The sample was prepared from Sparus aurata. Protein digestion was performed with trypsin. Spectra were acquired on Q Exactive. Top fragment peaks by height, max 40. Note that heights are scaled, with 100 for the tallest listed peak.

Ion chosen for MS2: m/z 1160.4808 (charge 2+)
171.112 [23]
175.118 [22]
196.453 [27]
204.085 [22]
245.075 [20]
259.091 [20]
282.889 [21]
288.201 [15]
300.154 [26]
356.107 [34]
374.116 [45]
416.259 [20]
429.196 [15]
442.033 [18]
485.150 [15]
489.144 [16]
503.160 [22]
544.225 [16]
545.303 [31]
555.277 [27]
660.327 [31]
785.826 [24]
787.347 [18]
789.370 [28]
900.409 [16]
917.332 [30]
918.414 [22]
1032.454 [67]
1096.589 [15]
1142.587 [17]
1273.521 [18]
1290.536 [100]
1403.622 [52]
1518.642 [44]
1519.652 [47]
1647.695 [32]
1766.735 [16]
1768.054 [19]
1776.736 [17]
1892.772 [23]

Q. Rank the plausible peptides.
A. AVEEDEEDLEENEEDEQIR - 99%

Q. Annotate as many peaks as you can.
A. 171.112 -> b2, 175.118 -> y1, 245.075 -> int. ED, 259.091 -> int. EE, 288.201 -> y2, 300.154 -> b3, 356.107 -> int. EED-H2O, 374.116 -> int. EED, 416.259 -> y3, 429.196 -> b4, 489.144 -> int. DEED, 503.160 -> int. EEDE, 544.225 -> b5, 545.303 -> y4, 660.327 -> y5, 789.370 -> y6, 900.409 -> y7-H2O, 917.332 -> b8, 918.414 -> y7, 1032.454 -> y8, 1273.521 -> y10-NH3, 1290.536 -> y10, 1403.622 -> y11, 1518.642 -> y12, 1519.652 -> y12 isotope, 1647.695 -> y13, 1776.736 -> y14

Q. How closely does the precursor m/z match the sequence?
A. The m/z should be 1160.4828 in theory, so the error is -1.7 ppm.

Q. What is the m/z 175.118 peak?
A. m/z 175.118 represents y1, namely the last residue (R), charge 1+.

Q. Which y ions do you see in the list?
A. y1, y2, y3, y4, y5, y6, y7, y8, y10, y11, y12, y13 and y14.